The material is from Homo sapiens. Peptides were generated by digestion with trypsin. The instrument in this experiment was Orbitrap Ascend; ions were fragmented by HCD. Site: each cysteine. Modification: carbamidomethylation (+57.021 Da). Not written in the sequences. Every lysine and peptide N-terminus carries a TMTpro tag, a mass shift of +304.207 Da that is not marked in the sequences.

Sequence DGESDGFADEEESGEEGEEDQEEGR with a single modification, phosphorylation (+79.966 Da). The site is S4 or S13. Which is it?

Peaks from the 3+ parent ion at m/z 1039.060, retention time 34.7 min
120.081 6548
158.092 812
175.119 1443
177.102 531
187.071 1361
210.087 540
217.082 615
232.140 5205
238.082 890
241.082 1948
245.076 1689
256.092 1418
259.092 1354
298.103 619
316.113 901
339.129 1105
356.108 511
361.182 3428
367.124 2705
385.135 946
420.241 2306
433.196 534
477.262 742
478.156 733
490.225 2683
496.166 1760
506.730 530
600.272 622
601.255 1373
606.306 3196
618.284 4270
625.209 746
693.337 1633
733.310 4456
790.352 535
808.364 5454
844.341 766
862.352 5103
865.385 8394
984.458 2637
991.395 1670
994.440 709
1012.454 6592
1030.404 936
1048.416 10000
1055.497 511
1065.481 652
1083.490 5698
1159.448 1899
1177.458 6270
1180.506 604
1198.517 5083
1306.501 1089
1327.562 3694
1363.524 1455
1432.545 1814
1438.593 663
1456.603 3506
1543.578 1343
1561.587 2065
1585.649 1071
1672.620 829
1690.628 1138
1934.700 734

b6 at 865.385, b7 at 1012.454 and b8 at 1083.490 can be explained by S13 but not by S4. So it is S13: DGESDGFADEEES[Phospho]GEEGEEDQEEGR.

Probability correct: 99%
Annotated peaks: 120.08 [Imm-F]; 158.09 [y1-NH3]; 175.12 [y1]; 187.07 [int. GE]; 217.08 [int. ES]; 232.14 [y2]; 241.08 [int. EE-H2O]; 245.08 [int. DE]; 259.09 [int. EE]; 298.10 [int. ADE-H2O]; 316.11 [int. ADE]; 361.18 [y3]; 420.24 [b1]; 477.26 [b2]; 490.23 [y4]; 600.27 [y5-H2O]; 601.26 [y5-NH3]; 606.31 [b3]; 618.28 [y5]; 693.34 [b4]; 733.31 [y6]; 790.35 [b5-H2O]; 808.36 [b5]; 844.34 [y7-H2O]; 862.35 [y7]; 865.39 [b6]; 984.46 [a7]; 991.40 [y8]; 994.44 [b7-H2O]; 1012.45 [b7]; 1030.40 [y9-H2O]; 1048.42 [y9]; 1055.50 [a8]; 1065.48 [b8-H2O]; 1083.49 [b8]; 1159.45 [y10-H2O]; 1177.46 [y10]; 1180.51 [b9-H2O]; 1198.52 [b9]; 1306.50 [y11]; 1327.56 [b10]; 1363.52 [y12]; 1432.55 [y13-H3PO4]; 1438.59 [b11-H2O]; 1456.60 [b11]; 1561.59 [y14-H3PO4]; 1585.65 [b12]; 1690.63 [y15-H3PO4]; 1934.70 [y17-H3PO4]